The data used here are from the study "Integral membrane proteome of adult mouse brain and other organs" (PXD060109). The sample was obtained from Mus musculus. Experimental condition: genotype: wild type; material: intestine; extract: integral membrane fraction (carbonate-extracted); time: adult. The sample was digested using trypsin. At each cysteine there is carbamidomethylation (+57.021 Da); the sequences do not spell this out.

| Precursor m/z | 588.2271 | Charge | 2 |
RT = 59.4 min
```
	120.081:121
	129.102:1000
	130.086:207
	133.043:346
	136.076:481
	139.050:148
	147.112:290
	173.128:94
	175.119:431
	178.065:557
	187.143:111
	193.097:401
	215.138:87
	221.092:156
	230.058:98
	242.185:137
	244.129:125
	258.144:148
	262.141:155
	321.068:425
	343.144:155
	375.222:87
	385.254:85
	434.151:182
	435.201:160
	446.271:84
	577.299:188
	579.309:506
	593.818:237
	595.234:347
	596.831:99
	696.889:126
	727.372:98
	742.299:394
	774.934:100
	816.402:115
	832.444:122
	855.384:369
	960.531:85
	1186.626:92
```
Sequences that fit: {"CCLFCCQK": "99%"}
PTMs: only the fixed ones | Formula: C46H74N14O14S4 | Calculated monoisotopic mass: 1174.4392 Da | Error: +0.4 ppm | Matched intensity: 44% | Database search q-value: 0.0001 | Organism: Mus musculus | Precursor neutral mass: 1174.440 Da
Ion assignments: 147.112 = y1 | 435.201 = y3 | 595.234 = y4 | 742.299 = y5 | 855.384 = y6 | 321.068 = b2 | 434.151 = b3 | 129.102 = y1-18 | 130.086 = y1-17 | 258.144 = y2-17 | 133.043 = a1 | 120.081 = imm(F)
Probably mixed in: GYLKDPEKTQEVLDK, charge 3, m/z 588.31; its peaks: 221.092 = b2 | 262.141 = y2 | 375.222 = y3 | 577.299 = b5 | 832.444 = y7 | 960.531 = y8 | 1186.626 = y10